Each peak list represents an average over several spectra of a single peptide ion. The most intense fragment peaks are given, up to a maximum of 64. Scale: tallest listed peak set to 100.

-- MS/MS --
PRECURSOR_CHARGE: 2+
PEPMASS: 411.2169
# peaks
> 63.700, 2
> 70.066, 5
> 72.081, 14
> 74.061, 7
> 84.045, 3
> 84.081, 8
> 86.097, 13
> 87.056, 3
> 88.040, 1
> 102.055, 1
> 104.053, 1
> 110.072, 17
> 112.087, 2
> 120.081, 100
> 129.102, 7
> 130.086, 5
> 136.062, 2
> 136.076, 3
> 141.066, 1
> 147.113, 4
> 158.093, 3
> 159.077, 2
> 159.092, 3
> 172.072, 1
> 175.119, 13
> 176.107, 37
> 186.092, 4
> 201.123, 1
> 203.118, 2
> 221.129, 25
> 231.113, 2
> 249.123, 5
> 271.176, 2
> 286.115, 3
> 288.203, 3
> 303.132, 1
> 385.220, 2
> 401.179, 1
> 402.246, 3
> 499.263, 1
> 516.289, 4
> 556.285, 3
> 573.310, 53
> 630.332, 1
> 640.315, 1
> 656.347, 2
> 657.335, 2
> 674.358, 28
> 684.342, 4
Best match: FTGNNLR, probability 0.99
Calculated mass: 820.4192 Da; Share of listed intensity explained: 69%; Cleavages seen: 6 of 6
Matched peaks: 175.12 [y1], 288.20 [y2], 402.25 [y3], 516.29 [y4], 573.31 [y5], 674.36 [y6], 249.12 [b2], 158.09 [y1-NH3], 271.18 [y2-NH3], 385.22 [y3-NH3], 499.26 [y4-NH3], 556.29 [y5-NH3], 656.35 [y6-H2O], 657.34 [y6-NH3], 231.11 [b2-H2O], 221.13 [a2], 141.07 [int. TG-H2O], 159.08 [int. TG], 172.07 [int. GN], 286.12 [int. GNN], 74.06 [imm T], 86.10 [imm L/I], 87.06 [imm N], 112.09 [imm R-NH3], 120.08 [imm F]

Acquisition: organism=Escherichia coli. Fragmentation by HCD.